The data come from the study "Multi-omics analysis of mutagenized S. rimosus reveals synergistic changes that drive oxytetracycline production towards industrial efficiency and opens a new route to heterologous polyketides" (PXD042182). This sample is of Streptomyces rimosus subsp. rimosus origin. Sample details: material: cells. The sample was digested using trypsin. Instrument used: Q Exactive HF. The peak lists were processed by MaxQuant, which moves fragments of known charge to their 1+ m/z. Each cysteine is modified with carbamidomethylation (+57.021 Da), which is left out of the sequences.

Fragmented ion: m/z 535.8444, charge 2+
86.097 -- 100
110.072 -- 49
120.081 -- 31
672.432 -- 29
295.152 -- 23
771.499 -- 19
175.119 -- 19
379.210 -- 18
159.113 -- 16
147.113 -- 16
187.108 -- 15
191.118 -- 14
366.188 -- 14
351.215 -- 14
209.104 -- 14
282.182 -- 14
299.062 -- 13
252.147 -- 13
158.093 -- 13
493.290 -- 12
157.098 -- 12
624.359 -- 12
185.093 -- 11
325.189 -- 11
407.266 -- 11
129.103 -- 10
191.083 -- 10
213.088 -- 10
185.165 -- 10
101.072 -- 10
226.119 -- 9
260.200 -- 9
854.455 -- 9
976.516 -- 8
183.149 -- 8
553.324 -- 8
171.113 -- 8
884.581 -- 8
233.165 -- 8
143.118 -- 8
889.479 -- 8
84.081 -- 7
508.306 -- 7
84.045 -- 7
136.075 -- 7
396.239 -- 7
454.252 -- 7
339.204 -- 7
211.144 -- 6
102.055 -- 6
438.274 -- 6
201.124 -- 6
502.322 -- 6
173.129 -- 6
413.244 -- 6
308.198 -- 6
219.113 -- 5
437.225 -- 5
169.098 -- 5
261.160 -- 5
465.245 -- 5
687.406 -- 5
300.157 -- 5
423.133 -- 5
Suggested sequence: VSLVGIEILK, confident
Chemical formula: C50H91N11O14
Monoisotopic mass: 1069.6747 Da
Matched intensity: 35%
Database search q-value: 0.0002
Protein match: Gas vesicle protein A (gvpA2, A0ABY3Z9R5)
Taxon: Streptomyces rimosus
Measured neutral mass: 1069.674 Da
Fragment assignments: 84.045 [imm. E-H2O], 84.081 [imm. K-NH3], 86.097 [imm. L/I], 102.055 [imm. E], 129.103 [y1-H2O], 147.113 [y1], 159.113 [a2], 169.098 [b2-H2O], 187.108 [b2], 260.200 [y2], 282.182 [b3-H2O], 300.157 [GIE internal], 438.274 [b5-H2O], 502.322 [y4], 672.432 [y6], 771.499 [y7], 884.581 [y8]